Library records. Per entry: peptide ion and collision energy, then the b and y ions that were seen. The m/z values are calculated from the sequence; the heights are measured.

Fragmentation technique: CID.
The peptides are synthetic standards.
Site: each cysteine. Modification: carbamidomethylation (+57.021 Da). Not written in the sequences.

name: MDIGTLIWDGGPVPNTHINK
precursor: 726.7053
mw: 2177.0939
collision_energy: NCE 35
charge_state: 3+
mz_values: [247.075,360.159,412.225,417.180,510.285,511.299,518.228,538.796,567.307,612.346,624.820,631.312,717.860,744.396,774.402,823.442,830.944,881.468,909.979,922.510,930.475,959.480,966.521,1016.501,1019.563,1024.034,1045.502,1076.585,1133.606,1159.545,1355.666]
intensity_values: [10.0,7.0,9.0,2.0,6.0,3.0,7.0,5.0,15.0,4.0,12.0,14.0,51.0,8.0,50.0,13.0,42.0,26.0,100.0,2.0,4.0,4.0,79.0,10.0,1.0,37.0,4.0,2.0,2.0,1.0,2.0]
ann: ["b2","b3","y7²⁺","b4","y9²⁺","y4","b5","y10²⁺","y11²⁺","y5","y12²⁺","b6","y13²⁺","b7","y14²⁺","y7","y15²⁺","y16²⁺","y17²⁺","y8","b8","b18²⁺","y18²⁺","b19²⁺","y9","y19²⁺","b9","y10","y11","b11","b13"]

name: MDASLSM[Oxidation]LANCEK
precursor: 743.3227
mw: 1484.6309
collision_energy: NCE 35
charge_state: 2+
mz_values: [247.075,276.155,318.112,405.144,436.186,484.712,518.228,541.254,550.229,584.770,605.260,620.289,621.266,677.802,734.350,752.295,865.379,881.386,936.417,968.418,1050.459,1081.502,1168.534,1210.490,1239.571,1339.533]
intensity_values: [5.0,5.0,8.0,4.0,22.0,2.0,13.0,2.0,63.0,3.0,5.0,17.0,47.0,6.0,100.0,3.0,13.0,22.0,23.0,88.0,13.0,18.0,17.0,6.0,4.0,9.0]
ann: ["b2","y2","b3","b4","y3","y8²⁺","b5","y9²⁺","y4","y10²⁺","b6","y11²⁺","y5","y12²⁺","y6","b7","b8","y7","b9","y8","b10","y9","y10","b11","y11","b12"]

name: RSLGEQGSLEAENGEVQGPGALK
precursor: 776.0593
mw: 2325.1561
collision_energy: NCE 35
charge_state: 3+
mz_values: [244.140,260.197,331.234,357.224,385.232,388.255,408.204,414.246,464.746,478.264,485.308,529.267,535.285,542.330,543.289,564.786,599.807,629.307,635.325,670.388,671.347,686.329,699.847,714.839,728.369,756.389,769.457,779.361,799.905,815.401,828.895,892.924,898.499,921.435,928.485,955.521,969.961,998.472,1033.990,1042.019,1057.527,1069.564,1085.535,1090.533,1128.564,1198.606,1257.607,1269.643,1371.650]
intensity_values: [1.6,6.6,4.9,3.3,4.9,1.6,3.3,3.3,3.3,4.9,21.3,13.1,9.8,75.4,24.6,13.1,4.9,21.3,6.6,52.4,29.5,34.4,8.2,21.3,14.8,11.5,32.8,3.3,4.9,8.2,57.4,100.0,11.5,26.2,11.5,21.3,3.3,9.8,50.8,3.3,9.8,11.5,3.3,39.4,8.2,4.9,6.6,4.9,1.6]
ann: ["b2","y2","y3","b3","y8²⁺","y4","b8²⁺","b4","b9²⁺","y10²⁺","y5","b10²⁺","y11²⁺","y6","b5","b11²⁺","y12²⁺","b12²⁺","y13²⁺","y7","b6","b13²⁺","y14²⁺","b14²⁺","b7","y15²⁺","y8","b15²⁺","y16²⁺","b8","b16²⁺","b17²⁺","y9","b18²⁺","b9","y10","b19²⁺","b20²⁺","b21²⁺","y21²⁺","b10","y11","y22²⁺","b22²⁺","b11","y12","b12","y13","b13"]